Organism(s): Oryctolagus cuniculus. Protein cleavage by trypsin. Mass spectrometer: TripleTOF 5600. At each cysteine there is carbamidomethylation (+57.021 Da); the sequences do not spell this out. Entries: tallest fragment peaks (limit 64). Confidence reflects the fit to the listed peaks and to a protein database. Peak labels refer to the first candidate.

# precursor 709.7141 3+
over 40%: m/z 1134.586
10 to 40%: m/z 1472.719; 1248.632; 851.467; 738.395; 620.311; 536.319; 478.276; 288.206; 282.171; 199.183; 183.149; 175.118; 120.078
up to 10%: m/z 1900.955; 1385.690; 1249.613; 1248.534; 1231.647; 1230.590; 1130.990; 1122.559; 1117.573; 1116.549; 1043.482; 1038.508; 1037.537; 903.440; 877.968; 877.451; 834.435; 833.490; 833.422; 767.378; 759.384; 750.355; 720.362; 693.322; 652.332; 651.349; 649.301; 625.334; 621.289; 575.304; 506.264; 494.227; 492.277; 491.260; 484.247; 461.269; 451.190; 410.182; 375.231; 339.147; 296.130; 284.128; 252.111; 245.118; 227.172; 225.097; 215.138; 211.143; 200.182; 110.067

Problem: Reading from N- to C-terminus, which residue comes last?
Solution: Residue: arginine (R).

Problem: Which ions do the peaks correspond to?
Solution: 175.118: y1 +R, 288.206: y2 +L, 536.319: y4 +FT, 651.349: y5 +D, 851.467: y7 +LS, 1037.537: y9 +GE, 1134.586: y10 +P, 1248.632: y11 +N, 1385.690: y12 +H, 1472.719: y13 +S, 877.451: y16^2 +PIA, 1900.955: y17 +F, 227.172: b2 +LI, 720.362: y6-18, 834.435: y7-17, 1116.549: y10-18, 1117.573: y10-17, 1230.590: y11-18, 199.183: a2, 225.097: internal SH, 252.111: internal HN, 410.182: internal ASHN, 120.078: imm. F

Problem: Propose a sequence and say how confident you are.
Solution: LIFPIASHNPGELSDFTLR
Confidence: firm, 99%

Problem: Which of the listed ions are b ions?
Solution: b2.

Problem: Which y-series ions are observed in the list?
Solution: y1, y2, y4, y5, y7, y9, y10, y11, y12, y13, y16 and y17.